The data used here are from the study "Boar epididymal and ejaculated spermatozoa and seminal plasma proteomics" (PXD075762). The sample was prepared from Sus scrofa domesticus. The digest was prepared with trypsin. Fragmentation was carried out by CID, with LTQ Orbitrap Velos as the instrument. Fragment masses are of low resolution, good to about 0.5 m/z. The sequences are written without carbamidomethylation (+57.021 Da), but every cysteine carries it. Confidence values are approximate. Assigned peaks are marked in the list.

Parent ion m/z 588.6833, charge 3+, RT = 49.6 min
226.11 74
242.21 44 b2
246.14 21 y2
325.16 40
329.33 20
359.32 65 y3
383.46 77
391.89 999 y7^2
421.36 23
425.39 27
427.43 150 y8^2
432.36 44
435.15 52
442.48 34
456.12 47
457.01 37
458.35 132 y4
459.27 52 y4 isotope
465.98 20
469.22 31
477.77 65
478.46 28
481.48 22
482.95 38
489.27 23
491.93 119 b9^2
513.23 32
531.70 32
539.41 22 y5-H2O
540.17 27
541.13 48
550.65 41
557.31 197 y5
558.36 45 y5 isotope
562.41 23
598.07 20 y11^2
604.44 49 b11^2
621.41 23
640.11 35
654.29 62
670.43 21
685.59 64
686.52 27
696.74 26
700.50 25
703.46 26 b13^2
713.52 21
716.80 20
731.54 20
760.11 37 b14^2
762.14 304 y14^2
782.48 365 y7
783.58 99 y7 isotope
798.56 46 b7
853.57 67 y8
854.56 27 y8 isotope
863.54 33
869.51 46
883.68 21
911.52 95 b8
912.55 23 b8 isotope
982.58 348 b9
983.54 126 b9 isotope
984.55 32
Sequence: LQAEKEVLAPQVVLAR, 0.99
Molecular formula: C79H138N22O23
Calculated monoisotopic mass: 1763.0305 Da
Share of listed intensity explained: 72%
Cleavages seen: 9 of 15
Precursor neutral mass: 1763.028 Da